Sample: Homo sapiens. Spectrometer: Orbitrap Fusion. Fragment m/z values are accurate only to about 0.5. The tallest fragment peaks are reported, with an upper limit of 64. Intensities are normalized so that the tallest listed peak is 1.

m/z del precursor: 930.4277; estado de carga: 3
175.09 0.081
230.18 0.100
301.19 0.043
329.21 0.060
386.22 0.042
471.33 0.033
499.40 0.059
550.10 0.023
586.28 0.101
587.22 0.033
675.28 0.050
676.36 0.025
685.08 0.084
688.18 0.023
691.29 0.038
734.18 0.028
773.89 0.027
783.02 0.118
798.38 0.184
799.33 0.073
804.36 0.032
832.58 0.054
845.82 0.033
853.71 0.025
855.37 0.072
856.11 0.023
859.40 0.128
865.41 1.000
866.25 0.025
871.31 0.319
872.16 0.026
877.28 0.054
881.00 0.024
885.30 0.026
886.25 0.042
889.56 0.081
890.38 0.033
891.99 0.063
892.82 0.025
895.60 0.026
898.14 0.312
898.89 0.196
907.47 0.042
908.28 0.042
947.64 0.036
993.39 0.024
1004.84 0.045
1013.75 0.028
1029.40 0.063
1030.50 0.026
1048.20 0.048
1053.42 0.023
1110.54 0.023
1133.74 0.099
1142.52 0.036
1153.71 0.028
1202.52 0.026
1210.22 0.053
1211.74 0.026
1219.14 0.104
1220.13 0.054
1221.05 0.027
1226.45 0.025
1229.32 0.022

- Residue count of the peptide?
  Its length is 25 residues.

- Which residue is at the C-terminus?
  Arginine, R.

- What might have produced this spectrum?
  [TMT6plex]-VGLSPDSPAGDRNS[Phospho]VGS[Phospho]EGSVGSIR, very likely, 90%

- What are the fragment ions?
  y1 = 175.09, a1 = 301.19, b1 = 329.21, b2 = 386.22, a3 = 471.33, b3 = 499.40, b4 = 586.28, b4+i = 587.22, y7 = 675.28, y7+i = 676.36, b12²⁺ = 691.29, y14²⁺ or b14-H3PO4²⁺ = 783.02, b6 = 798.38, b6+i = 799.33, y8 = 804.36, b15-H3PO4²⁺ = 832.58, y17-H3PO4²⁺ = 855.37, precursor-H3PO4³⁺ = 898.14, b17²⁺ = 993.39, y11-H3PO4 = 1029.40, y11-H3PO4+i = 1030.50, b10 = 1110.54

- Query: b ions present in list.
  b1, b2, b3, b4, b6, b10, b12 and b17.

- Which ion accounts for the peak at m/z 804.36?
  The signal at m/z 804.36 is annotated y8: the last 8 residues (EGSVGSIR), charge 1+.

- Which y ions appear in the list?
  y1, y7 and y8.